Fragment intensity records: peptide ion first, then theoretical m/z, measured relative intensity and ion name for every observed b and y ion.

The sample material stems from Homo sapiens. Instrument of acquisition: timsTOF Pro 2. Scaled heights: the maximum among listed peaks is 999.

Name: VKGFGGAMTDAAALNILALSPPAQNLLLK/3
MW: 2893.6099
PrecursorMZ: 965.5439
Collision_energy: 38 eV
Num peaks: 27
260.197 122 y(2)
448.782 571 y(8)^2
497.308 999 y(9)^2
540.824 214 y(10)^2
589.287 296 b(13)^2
600.408 122 y(5)
617.341 214 b(7)
645.829 285 b(14)^2
702.851 571 b(15)^2
759.393 958 b(16)^2
799.504 245 y(7)
815.935 530 b(17)^2
851.453 347 b(18)^2
896.556 265 y(8)
907.995 540 b(19)^2
951.511 887 b(20)^2
993.609 275 y(9)
1000.038 214 b(21)^2
1035.493 336 b(11)
1080.641 826 y(10)
1177.567 438 b(13)
1193.725 275 y(11)
1264.762 316 y(12)
1290.651 133 b(14)
1377.846 489 y(13)
1404.694 122 b(15)
1604.973 102 y(15)

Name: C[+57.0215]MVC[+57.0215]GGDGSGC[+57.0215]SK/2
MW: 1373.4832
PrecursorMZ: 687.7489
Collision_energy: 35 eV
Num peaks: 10
292.078 275 b(2)
391.147 462 b(3)
394.175 300 y(3)
595.250 162 y(6)
710.277 200 y(7)
767.299 337 y(8)
824.320 687 y(9)
984.351 400 y(10)
1083.419 162 y(11)
1214.460 999 y(12)

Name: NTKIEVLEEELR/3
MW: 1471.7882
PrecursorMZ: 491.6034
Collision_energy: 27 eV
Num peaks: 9
288.203 699 y(2)
417.246 685 y(3)
457.277 542 b(4)
546.288 599 y(4)
586.320 342 b(5)
675.331 999 y(5)
685.388 485 b(6)
788.415 571 y(6)
798.472 628 b(7)

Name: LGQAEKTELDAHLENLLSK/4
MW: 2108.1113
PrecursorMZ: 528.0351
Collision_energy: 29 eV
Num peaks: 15
234.145 657 y(2)
347.229 500 y(3)
352.203 742 y(6)^2
370.208 828 b(4)
477.274 557 y(8)^2
512.793 999 y(9)^2
574.356 185 y(5)
626.848 157 y(11)^2
627.346 285 b(6)
647.325 514 b(12)^2
691.370 685 y(12)^2
703.398 300 y(6)
741.894 143 y(13)^2
816.483 528 y(7)
905.981 300 y(16)^2

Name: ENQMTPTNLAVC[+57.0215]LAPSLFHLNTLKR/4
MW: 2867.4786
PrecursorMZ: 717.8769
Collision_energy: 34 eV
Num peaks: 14
372.151 453 b(3)
517.346 146 y(4)
571.346 999 y(9)^2
604.240 666 b(5)
663.388 280 y(11)^2
698.907 466 y(12)^2
744.473 453 y(6)
755.449 320 y(13)^2
884.998 559 y(15)^2
916.383 280 b(8)
1028.600 280 y(8)
1100.504 333 b(10)
1141.684 133 y(9)
1199.573 693 b(11)

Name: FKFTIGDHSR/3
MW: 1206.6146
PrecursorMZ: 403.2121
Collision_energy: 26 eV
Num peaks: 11
262.151 858 y(2)
276.171 565 b(2)
286.133 767 y(5)^2
399.210 777 y(3)
405.213 434 b(7)^2
514.237 454 y(4)
517.259 626 b(9)^2
571.258 999 y(5)
684.342 949 y(6)
785.390 394 y(7)
932.458 252 y(8)

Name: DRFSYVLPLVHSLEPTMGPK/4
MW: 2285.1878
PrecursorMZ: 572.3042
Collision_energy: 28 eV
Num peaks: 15
301.187 608 y(3)
315.668 434 y(6)^2
506.236 174 b(4)
533.275 304 y(5)
546.298 536 b(9)^2
598.311 521 y(11)^2
630.328 999 y(6)
669.299 927 b(5)
703.379 362 y(13)^2
759.371 348 y(7)
759.921 753 y(14)^2
768.367 680 b(6)
872.455 999 y(8)
881.452 348 b(7)
1096.546 348 y(10)

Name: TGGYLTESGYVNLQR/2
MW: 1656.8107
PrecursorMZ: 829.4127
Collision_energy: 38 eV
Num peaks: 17
379.161 363 b(4)
416.262 428 y(3)
492.245 169 b(5)
530.305 350 y(4)
593.293 143 b(6)
629.373 791 y(5)
722.336 688 b(7)
792.436 143 y(6)
809.368 363 b(8)
849.458 973 y(7)
936.490 830 y(8)
1065.532 260 y(9)
1128.521 454 b(11)
1166.580 986 y(10)
1279.664 999 y(11)
1355.648 337 b(13)
1499.749 130 y(13)

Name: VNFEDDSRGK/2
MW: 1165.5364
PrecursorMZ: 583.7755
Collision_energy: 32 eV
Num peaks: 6
447.267 594 y(4)
562.294 364 y(5)
677.321 135 y(6)
806.364 351 y(7)
807.316 999 b(7)
953.432 500 y(8)

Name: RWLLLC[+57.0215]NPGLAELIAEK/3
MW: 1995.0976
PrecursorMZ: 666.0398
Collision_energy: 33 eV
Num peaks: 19
276.155 169 y(2)
341.724 566 b(5)^2
347.193 287 y(3)
456.272 88 b(3)
460.277 470 y(4)
520.803 478 y(10)^2
569.356 999 b(4)
573.361 257 y(5)
612.340 389 b(10)^2
682.440 573 b(5)
702.403 73 y(6)
773.440 382 y(7)
842.471 500 b(6)
886.524 558 y(8)
943.546 88 y(9)
956.513 580 b(7)
1040.599 73 y(10)
1110.588 367 b(9)
1154.642 353 y(11)

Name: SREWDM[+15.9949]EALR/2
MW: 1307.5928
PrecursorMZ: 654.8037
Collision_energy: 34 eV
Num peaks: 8
288.203 274 y(2)
373.183 999 b(3)
635.318 143 y(5)
674.289 483 b(5)
750.345 626 y(6)
950.367 132 b(7)
1021.404 285 b(8)
1065.467 582 y(8)